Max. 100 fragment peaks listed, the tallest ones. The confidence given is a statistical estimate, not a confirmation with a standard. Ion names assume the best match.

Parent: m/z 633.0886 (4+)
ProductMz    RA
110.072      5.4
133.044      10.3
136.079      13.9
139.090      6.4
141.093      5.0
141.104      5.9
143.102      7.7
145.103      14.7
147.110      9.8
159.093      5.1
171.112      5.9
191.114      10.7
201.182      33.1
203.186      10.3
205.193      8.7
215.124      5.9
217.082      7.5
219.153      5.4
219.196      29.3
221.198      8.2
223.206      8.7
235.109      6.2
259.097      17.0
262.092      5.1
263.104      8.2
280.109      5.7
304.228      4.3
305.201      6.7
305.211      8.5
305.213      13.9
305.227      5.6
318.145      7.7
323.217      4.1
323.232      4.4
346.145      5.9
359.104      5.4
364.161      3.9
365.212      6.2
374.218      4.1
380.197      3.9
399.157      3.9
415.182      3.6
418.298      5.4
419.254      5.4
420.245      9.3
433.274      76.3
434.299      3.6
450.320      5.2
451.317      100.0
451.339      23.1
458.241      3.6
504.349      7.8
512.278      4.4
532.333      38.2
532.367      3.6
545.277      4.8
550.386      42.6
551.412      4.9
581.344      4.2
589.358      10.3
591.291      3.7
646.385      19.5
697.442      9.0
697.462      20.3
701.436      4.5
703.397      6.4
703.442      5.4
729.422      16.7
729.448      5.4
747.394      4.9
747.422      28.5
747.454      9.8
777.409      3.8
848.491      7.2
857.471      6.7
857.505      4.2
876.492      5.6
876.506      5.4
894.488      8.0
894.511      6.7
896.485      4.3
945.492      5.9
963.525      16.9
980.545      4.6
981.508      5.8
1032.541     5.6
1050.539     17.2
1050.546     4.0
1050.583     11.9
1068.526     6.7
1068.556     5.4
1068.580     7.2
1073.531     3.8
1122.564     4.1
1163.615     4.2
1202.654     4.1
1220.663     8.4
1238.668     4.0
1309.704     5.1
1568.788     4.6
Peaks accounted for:
y1 +K[iTRAQ8plex]: 451.317
y2 +V: 550.386
y3 +F: 697.462
y4 +C[Carbamidomethyl]: 857.471
b1 +[iTRAQ8plex]-Q: 433.274
b2 +V: 532.333
b3 +G: 589.358
b4 +G: 646.385
b5 +T: 747.422
b6 +F: 894.488
b8 +SS: 1068.556
b10 +LG: 1238.668
b11 +A: 1309.704
y1-17: 434.299
b5-18: 729.422
b6-18: 876.492
b7-18: 963.525
b8-18: 1050.546
b9-18: 1163.615
b10-18: 1220.663
a2: 504.349
int(LG): 171.112
int(DT): 217.082
int(FD): 263.104
Imm-C(cam): 133.044
tag ion: 305.211
Call: [iTRAQ8plex]-QVGGTFSSLGAFDTC[Carbamidomethyl]FVK[iTRAQ8plex]
P(correct): 0.99
Modified residues: an iTRAQ 8-plex tag on the N-terminus, carbamidomethylation on C15 and an iTRAQ 8-plex tag on K18
Elemental formula: C100[13C]14H177N27[15N]2O33S
Precursor error: +2.3 ppm
Share of listed intensity explained: 46%
Backbone bonds with an ion: 13 of 17
Neutral mass: 2528.325 Da

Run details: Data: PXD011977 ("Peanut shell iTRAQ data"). Sample: Arachis hypogaea. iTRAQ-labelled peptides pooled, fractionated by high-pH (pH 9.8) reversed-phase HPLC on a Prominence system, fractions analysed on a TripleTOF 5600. The sample: run type: fraction series; material: shell; extract: high-pH reversed-phase peptide fraction; itraq channels: mixed treatment conditions. enzyme=trypsin. The instrument used was TripleTOF 5600.